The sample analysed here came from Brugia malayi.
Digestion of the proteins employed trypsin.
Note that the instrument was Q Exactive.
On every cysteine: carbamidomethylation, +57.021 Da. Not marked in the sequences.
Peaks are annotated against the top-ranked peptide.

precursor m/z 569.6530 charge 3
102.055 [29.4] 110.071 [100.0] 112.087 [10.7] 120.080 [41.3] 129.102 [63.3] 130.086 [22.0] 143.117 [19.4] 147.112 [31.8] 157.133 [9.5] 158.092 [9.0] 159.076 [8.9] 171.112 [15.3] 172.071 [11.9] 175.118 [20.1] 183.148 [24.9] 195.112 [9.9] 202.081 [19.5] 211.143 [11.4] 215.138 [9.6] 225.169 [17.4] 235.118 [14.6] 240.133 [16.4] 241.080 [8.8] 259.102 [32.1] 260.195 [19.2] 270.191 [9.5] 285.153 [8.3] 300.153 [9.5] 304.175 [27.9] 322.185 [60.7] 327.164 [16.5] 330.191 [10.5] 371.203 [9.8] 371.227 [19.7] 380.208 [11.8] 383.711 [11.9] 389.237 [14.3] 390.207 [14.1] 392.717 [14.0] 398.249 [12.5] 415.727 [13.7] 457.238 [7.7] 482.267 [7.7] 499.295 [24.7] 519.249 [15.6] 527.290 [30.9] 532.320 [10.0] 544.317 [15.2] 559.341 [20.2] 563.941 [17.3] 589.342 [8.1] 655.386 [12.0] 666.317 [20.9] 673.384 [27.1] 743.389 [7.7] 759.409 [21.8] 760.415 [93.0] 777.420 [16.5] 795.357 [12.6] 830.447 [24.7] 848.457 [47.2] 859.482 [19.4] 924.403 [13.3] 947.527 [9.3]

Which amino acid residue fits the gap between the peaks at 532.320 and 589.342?
The gap comes to 57.022. The residue that fits is glycine (G), residue mass 57.021.

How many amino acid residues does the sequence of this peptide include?
Number of residues: 17.

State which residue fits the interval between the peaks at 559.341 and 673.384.
A residue mass of 114.043, that of asparagine (N), matches the observed gap of 114.043.

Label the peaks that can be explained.
y1	147.112
y2	260.195
y3	389.237
y5	559.341
y6	673.384
y7	760.415
y8	859.482
b3	322.185
b5	532.320
b6	589.342
b8	777.420
b9	848.457
b10	947.527
y1-H2O	129.102
y1-NH3	130.086
y3-H2O	371.227
y7-NH3	743.389
b3-H2O	304.175
b8-H2O	759.409
b8-H2O++	380.208
b9-H2O	830.447
b9-H2O++	415.727
a2	157.133
int(IG-CO)	143.117
int(GT)	159.076
int(IG)	171.112
int(NG)	172.071
int(PI-CO)	183.148
int(SN)	202.081
int(PI)	211.143
int(HP)	235.118
int(SNG)	259.102
int(NGI)	285.153
int(GIE)	300.153
imm E	102.055
imm H	110.071

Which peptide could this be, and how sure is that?
AIHPIGTSAVSNGIEIK
Assignment confidence: 99%
Probably co-isolated: RIQEKEEEFENTR (3+), giving y1 175.118, b2 270.191, y3 390.207, b3 398.249, y4 519.249, b4 527.290, b5 655.386, y5 666.317, y6 795.357, y7 924.403